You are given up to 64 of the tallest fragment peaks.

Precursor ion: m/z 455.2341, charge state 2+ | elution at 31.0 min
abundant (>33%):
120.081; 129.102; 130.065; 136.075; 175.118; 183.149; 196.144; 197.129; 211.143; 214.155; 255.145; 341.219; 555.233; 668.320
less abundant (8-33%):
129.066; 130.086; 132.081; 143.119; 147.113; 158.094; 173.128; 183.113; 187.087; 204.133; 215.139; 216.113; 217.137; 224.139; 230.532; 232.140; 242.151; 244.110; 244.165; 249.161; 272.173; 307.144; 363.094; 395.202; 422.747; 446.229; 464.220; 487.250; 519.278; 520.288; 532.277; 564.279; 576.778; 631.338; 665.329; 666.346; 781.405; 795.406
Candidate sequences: {"QILC[Carbamidomethyl]YGR": "99%"}
PTMs: carbamidomethylation on C4; Precursor mass error: -0.2 ppm; Share of listed intensity explained: 32%; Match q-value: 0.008
Annotated peaks: 136.075 Y immonium, 158.094 y1-NH3, 175.118 y1, 214.155 a2, 224.139 b2-H2O, 232.140 y2, 242.151 b2, 395.202 y3, 446.229 p-H2O++, 555.233 y4, 668.320 y5, 781.405 y6

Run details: Proteins were proteolysed with trypsin. Acquisition was done on Q Exactive HF.